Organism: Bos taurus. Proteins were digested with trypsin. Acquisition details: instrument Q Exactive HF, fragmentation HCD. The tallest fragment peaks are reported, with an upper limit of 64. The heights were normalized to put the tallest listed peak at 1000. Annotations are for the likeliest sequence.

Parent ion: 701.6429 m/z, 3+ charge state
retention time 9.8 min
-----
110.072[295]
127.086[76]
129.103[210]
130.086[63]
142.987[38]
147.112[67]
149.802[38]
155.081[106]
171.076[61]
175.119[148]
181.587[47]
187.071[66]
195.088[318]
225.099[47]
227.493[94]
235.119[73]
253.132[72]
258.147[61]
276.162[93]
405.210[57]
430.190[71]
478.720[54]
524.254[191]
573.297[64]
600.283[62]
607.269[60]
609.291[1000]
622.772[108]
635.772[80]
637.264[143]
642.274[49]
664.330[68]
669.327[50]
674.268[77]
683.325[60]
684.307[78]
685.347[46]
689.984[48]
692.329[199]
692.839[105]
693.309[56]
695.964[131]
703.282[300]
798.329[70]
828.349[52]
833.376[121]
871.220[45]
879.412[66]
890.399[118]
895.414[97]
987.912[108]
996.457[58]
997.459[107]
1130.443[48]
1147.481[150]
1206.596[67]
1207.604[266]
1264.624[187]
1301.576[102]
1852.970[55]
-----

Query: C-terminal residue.
Lysine (K).

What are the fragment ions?
129.103	y1-H2O
130.086	y1-NH3
147.112	y1
258.147	y2-H2O
430.190	b4
478.720	b9++
607.269	b11++
622.772	y11++
635.772	b12++
637.264	y5
642.274	y12-H2O++
674.268	b6
684.307	b13++
695.964	precursor-NH3+++
828.349	y15-H2O++
833.376	y7
890.399	y8
987.912	y18++
1130.443	y10-NH3
1147.481	y10
1301.576	y12

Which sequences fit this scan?
1. KGEDEDKGPPC[Carbamidomethyl]GPVSC[Carbamidomethyl]NEK [0.99]

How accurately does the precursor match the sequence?
The deviation from the calculated m/z of 701.6421 is +1.1 ppm.

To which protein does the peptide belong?
Proteasome activator complex subunit 1 (PSME1, A0A3Q1MK57), residues 136 to 154.